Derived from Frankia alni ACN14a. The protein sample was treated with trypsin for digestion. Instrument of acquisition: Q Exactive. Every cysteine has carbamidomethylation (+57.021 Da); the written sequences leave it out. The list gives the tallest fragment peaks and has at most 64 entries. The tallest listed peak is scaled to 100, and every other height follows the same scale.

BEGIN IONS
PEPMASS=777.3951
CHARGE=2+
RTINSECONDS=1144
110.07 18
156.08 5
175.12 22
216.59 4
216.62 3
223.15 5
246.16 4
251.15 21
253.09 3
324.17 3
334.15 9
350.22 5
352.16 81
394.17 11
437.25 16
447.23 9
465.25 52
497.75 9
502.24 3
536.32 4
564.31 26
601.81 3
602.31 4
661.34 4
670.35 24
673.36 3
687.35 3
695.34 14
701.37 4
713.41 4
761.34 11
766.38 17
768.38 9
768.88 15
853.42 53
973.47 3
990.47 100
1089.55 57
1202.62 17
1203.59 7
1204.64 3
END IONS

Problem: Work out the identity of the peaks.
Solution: 175.12 y1; 246.16 y2; 695.34 y7; 766.38 y8; 853.42 y9; 990.47 y10; 1089.55 y11; 1202.62 y12; 601.81 y12 2+; 670.35 y13 2+; 352.16 b3; 465.25 b4; 564.31 b5; 701.37 b6; 661.34 y13-H2O 2+; 334.15 b3-H2O; 447.23 b4-H2O; 1203.59 b12-H2O; 602.31 b12-H2O 2+; 324.17 a3; 437.25 a4; 536.32 a5; 768.88 p-NH3 2+; 223.15 internal HL-CO; 251.15 internal HL; 253.09 internal DH; 350.22 internal HLV; 110.07 immonium H

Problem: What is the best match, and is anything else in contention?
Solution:
  VDHLVHSAGAYASAR [99%]

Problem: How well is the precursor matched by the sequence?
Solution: The m/z should be 777.3946 in theory, so the error is +0.6 ppm.

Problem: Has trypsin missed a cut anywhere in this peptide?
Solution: No missed cleavages.